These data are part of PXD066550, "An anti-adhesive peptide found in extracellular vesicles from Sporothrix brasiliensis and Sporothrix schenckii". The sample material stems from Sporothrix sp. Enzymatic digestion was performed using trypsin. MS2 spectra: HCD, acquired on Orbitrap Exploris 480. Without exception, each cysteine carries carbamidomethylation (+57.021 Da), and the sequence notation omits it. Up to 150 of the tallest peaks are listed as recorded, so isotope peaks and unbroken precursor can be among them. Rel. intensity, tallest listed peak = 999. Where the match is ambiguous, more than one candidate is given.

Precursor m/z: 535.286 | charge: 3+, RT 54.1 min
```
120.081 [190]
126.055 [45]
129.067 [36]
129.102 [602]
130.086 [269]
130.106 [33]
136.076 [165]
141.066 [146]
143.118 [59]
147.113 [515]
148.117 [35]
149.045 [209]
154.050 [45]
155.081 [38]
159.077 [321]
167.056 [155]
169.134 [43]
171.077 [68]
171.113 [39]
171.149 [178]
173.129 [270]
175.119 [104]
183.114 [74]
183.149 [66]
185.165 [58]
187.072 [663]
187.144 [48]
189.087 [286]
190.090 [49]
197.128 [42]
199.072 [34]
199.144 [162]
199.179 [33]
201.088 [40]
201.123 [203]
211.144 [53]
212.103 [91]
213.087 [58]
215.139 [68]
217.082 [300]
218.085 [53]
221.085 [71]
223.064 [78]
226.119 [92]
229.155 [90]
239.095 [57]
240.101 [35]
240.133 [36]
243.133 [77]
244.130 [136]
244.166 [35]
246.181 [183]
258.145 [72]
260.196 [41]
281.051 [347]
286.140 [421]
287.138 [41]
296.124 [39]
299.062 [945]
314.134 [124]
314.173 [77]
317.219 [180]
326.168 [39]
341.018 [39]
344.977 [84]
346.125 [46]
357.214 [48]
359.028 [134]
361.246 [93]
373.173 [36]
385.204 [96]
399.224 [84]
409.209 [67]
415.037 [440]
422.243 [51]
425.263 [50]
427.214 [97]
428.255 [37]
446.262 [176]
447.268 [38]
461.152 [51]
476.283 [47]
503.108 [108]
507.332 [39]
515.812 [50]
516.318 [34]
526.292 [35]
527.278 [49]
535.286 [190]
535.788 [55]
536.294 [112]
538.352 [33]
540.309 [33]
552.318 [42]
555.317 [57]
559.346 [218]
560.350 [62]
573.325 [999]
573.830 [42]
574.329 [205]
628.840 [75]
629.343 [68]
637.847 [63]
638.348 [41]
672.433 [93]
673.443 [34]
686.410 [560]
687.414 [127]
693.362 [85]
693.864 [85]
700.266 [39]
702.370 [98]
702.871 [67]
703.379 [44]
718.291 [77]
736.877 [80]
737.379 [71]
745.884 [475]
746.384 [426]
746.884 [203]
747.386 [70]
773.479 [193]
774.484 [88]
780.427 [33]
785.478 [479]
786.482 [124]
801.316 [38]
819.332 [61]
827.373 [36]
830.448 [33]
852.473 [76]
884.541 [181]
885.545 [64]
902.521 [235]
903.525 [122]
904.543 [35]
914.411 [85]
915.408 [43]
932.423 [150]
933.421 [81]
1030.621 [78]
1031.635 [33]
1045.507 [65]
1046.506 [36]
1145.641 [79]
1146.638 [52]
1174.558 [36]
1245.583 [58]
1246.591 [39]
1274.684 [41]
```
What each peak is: y1+ +K 147.113; y2+ +V 246.181; y3+ +A 317.219; y4+ +E 446.262; y5+ +I 559.346; y6+ +I 672.433; y7+ +T 773.479; y8+ +E 902.521; y9+ +K 1030.621; y9++ 515.812; y10+ +D 1145.641; y10++ 573.325; y11+ +E 1274.684; y11++ 637.847; y12++ +E 702.370; y13++ +S 745.884; b2+ +IS 201.123; b8+ 932.423; b9+ +I 1045.507; y1-H2O+ 129.102; y1-NH3+ 130.086; y2-NH3+ 229.155; y4-H2O+ 428.255; y11-H2O++ 628.840; y12-H2O++ 693.362; y13-H2O++ 736.877; b2-H2O+ 183.114; b8-H2O+ 914.411; a2+ 173.129; precursor+++ 535.286; internal-IEA 314.173; internal-SEE 346.125; internal-EDK 373.173; internal-SEED 461.152; y1-H2O+ isotope 130.106; y1+ isotope 148.117; y4+ isotope 447.268; y9++ isotope 516.318; y5+ isotope 560.350; y10++ isotope 573.830; y11-H2O++ isotope 629.343; y11++ isotope 638.348; y12-H2O++ isotope 693.864; y12++ isotope 702.871; y12++ 2nd isotope 703.379; y13-H2O++ isotope 737.379; y13++ isotope 746.384; y13++ 2nd isotope 746.884; y13++ 3rd isotope 747.386; y7+ isotope 774.484; y8+ isotope 903.525; b8-H2O+ isotope 915.408; b8+ isotope 933.421; b9+ isotope 1046.506; y10+ isotope 1146.638
Proposed peptide: ISEEDKETIIEAVK (confidence 99%)
PTMs: none; Elemental formula: C69H118N16O27; Monoisotopic mass: 1602.8352 Da; Bond coverage: 13 of 13; Neutral mass: 1602.836 Da; Order not shown by the fragments: none